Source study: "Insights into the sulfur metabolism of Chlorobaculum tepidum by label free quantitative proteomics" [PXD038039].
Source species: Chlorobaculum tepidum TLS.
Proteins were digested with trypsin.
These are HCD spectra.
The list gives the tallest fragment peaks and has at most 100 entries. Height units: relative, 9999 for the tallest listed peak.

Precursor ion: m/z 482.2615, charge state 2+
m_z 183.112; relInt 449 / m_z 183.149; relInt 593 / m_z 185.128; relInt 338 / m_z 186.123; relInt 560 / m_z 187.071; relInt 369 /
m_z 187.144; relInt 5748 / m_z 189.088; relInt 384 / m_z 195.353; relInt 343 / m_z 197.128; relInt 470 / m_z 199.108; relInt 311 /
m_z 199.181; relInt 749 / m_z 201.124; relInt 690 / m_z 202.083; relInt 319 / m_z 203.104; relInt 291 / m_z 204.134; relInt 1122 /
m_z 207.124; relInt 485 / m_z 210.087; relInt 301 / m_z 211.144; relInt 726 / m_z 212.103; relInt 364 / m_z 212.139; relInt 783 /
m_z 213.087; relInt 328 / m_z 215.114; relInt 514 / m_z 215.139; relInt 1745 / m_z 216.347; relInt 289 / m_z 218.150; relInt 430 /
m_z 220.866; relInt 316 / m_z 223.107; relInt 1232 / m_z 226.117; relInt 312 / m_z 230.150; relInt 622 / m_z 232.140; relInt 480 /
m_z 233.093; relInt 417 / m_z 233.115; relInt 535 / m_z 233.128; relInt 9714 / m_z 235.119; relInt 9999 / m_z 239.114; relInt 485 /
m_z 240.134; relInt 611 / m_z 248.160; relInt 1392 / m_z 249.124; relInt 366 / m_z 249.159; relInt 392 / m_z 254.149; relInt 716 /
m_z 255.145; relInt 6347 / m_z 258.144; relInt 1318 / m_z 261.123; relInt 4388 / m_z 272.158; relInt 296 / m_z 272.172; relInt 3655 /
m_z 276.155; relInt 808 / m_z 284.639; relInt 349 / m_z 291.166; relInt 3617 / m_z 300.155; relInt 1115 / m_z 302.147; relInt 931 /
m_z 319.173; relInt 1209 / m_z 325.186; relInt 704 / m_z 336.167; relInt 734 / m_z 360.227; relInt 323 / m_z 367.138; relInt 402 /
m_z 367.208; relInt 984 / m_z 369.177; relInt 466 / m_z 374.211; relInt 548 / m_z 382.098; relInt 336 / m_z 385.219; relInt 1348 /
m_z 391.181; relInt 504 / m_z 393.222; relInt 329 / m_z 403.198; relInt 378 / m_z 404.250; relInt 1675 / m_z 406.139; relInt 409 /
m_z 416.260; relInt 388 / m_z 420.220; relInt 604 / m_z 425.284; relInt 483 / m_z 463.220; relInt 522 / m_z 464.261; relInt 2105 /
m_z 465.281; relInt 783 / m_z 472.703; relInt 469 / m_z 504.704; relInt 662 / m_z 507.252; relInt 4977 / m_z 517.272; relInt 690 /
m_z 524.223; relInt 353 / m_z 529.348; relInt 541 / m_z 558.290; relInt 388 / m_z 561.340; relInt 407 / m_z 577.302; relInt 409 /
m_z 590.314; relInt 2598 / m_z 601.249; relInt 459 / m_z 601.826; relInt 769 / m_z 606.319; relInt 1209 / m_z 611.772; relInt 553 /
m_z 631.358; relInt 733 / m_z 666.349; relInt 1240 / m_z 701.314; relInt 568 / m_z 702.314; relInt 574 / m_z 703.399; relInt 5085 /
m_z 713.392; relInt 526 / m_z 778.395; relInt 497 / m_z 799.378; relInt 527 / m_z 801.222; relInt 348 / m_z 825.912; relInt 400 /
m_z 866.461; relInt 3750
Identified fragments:
276.155: y2 +EK
590.314: y5 +LSN
703.399: y6 +L
261.123: b2 +M[+15.9949]I
374.211: b3 +L
258.144: y2-H2O
197.128: b2-CH4SO
Top hit: M[+15.9949]ILLSNEK - toss-up; or PYLGELSGK - long shot
Observed mass: 962.508 Da
Probable co-eluting peptide: TLLM[+15.9949]M[+15.9949]PHHDNVVSTSGR, charge 4, m/z 482.48; its peaks: b2 215.139, y2 232.140, y3 319.173, y4 420.220, y5 507.252, y6 606.319